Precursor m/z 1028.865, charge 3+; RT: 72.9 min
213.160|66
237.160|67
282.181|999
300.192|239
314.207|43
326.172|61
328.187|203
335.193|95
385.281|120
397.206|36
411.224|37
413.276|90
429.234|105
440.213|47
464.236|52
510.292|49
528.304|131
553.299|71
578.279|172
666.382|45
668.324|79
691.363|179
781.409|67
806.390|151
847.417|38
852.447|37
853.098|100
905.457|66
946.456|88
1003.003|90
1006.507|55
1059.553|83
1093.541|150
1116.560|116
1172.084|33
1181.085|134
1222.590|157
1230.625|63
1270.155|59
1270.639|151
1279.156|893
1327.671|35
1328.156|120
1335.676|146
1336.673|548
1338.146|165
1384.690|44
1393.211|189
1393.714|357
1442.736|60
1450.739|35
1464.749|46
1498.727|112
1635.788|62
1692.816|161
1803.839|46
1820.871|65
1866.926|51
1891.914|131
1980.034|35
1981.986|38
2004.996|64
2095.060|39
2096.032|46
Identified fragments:
335.19: y3
464.24: y4
578.28: y5
691.36: y6
806.39: y7
905.46: y8
1006.51: y9
1093.54: y10
1222.59: y11
1335.68: y12
1498.73: y13
1635.79: y14
1692.82: y15
1820.87: y16
1891.91: y17
946.46: y17^2+
2005.00: y18
1003.00: y18^2+
1059.55: y19^2+
1116.56: y20^2+
1181.09: y21^2+
1230.63: y22^2+
1279.16: y23^2+
1336.67: y24^2+
1393.21: y25^2+
1442.74: y26^2+
300.19: b3
413.28: b4
528.30: b5
1803.84: y16-NH3
1172.08: y21-H2O^2+
1270.16: y23-H2O^2+
1270.64: y23-NH3^2+
1327.67: y24-H2O^2+
1328.16: y24-NH3^2+
1384.69: y25-NH3^2+
282.18: b3-H2O
510.29: b5-H2O
385.28: a4
213.16: internal VI
314.21: internal TVI
326.17: internal IDP
328.19: internal VID
429.23: internal TVID
440.21: internal PVEN
553.30: internal PVENL
666.38: internal PVENLL
1393.71: y25^2+ M+1
Putative peptide: VTVIDPVENLLAQGHYLESTVDINESTK
Conf.: 99%
Modifications: none | Formula: C135H218N34O48 | Bonds covered: 24 of 27 | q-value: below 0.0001 | Protein match: Bifunctional aspartokinase/homoserine dehydrogenase (thrA, A0A6L9JP66) | Taxon: Photorhabdus laumondii | Measured neutral mass: 3083.573 Da

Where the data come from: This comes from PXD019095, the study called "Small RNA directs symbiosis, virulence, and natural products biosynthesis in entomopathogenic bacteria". Organism: Photorhabdus laumondii. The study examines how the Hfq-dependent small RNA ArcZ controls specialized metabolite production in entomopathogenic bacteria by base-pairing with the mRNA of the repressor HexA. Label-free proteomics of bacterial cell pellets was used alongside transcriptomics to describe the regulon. The protease here was trypsin. Spectrometer: Q Exactive.